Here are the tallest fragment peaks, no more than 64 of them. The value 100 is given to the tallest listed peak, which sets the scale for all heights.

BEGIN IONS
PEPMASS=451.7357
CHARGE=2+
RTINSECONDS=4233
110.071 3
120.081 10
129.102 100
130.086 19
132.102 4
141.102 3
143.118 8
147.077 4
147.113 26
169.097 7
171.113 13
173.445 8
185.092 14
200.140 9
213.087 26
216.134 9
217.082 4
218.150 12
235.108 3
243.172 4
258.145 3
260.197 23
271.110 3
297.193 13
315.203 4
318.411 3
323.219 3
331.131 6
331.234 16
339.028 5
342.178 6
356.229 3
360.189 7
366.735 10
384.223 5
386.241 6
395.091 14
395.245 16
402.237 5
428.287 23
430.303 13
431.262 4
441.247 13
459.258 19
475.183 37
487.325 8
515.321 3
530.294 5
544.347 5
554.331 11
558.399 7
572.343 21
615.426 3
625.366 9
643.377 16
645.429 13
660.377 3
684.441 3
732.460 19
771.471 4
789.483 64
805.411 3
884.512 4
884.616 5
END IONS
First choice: PDFDPAKL, 99%
PTMs: none
Elemental formula: C42H63N9O13
Explained intensity: 23%
Bonds covered: 6 of 7
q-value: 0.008
Protein: REST corepressor 1 (RCOR1, Q9UKL0)
Protein positions: 116-123
Species: Homo sapiens
Peak assignments: 475.183 b4+, 213.087 b2+, 260.197 y2+, 428.287 y4+, 331.234 y3+, 185.092 a2+, 297.193 int PAK, 120.081 immonium F, 132.102 y1+, 243.172 y2-NH3+, 805.411 y7+

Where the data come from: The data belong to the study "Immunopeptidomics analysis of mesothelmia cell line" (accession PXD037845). The sample was prepared from Homo sapiens. The samples were not digested with a protease. Run on Orbitrap Fusion.